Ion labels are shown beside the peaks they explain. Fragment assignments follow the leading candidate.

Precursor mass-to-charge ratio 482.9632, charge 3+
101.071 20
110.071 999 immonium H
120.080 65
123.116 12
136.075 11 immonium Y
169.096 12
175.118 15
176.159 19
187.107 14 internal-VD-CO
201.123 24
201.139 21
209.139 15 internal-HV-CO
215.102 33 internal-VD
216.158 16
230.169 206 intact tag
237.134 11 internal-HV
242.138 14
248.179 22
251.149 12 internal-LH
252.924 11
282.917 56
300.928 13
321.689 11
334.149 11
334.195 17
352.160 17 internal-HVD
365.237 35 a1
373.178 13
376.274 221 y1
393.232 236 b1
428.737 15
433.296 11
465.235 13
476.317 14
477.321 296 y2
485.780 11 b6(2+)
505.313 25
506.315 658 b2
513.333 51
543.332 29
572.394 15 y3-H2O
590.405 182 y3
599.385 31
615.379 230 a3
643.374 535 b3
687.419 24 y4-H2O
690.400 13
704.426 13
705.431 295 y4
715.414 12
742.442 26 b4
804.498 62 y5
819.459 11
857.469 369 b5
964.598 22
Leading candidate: [TMT6plex]-YLHVDLTK[TMT6plex] - 0.99
Modifications: a TMT 6/10/11-plex tag on the N-terminus and a TMT 6/10/11-plex tag on K8
Theoretical neutral mass: 1445.8648 Da
Precursor mass error: +2.1 ppm
Bonds covered: 7 of 7
Observed mass: 1445.868 Da

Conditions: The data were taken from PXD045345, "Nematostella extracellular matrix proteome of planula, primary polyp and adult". Taxonomy: Nematostella vectensis. Experimental condition: material: decellularized mesoglea (extracellular matrix). Enzyme used for proteolysis: trypsin. Spectra from Q Exactive.